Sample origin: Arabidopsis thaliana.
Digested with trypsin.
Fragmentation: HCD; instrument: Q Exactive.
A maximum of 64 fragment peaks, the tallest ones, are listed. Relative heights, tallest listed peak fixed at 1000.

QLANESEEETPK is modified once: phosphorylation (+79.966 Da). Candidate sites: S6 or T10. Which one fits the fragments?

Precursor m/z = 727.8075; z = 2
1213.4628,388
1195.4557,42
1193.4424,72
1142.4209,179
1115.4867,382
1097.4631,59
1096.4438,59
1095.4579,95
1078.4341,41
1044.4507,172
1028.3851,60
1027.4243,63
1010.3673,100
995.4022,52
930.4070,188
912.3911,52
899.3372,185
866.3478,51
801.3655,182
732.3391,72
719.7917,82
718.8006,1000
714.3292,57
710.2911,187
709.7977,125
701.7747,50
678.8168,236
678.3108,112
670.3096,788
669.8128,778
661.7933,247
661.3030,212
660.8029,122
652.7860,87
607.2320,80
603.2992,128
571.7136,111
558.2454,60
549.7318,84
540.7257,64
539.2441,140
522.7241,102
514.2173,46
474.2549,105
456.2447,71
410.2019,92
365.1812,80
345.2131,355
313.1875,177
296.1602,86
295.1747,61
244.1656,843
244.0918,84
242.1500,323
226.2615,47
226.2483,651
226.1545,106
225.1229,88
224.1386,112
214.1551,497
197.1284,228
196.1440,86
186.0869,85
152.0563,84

The evidence from y3 at 345.2131, y4 at 474.2549 and y5 at 603.2992 fits S6 and not T10. The modification is assigned to S6: QLANES[Phospho]EEETPK.

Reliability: 99%
Fragment matches: 718.8006 = precursor-H2O++, 244.1656 = y2, 214.1551 = a2, 1213.4628 = y10, 1115.4867 = y10-H3PO4, 345.2131 = y3, 242.1500 = b2, 678.8168 = precursor-H3PO4++, 930.4070 = y8-H3PO4, 899.3372 = y7, 801.3655 = y7-H3PO4, 1142.4209 = y9, 313.1875 = b3, 1044.4507 = y9-H3PO4, 539.2441 = b5-NH3, 603.2992 = y5, 224.1386 = b2-H2O, 571.7136 = y9++, 226.1545 = y2-H2O, 474.2549 = y4, 522.7241 = y9-H3PO4++, 1010.3673 = y8-H2O, 410.2019 = b4-NH3, 225.1229 = b2-NH3, 296.1602 = b3-NH3, 186.0869 = internal AN, 244.0918 = internal NE, 607.2320 = y10++, 732.3391 = y6, 1193.4424 = b10-H2O, 456.2447 = y4-H2O, 295.1747 = b3-H2O, 1028.3851 = y8, 558.2454 = y10-H3PO4++, 714.3292 = y6-H2O, 1195.4557 = y10-H2O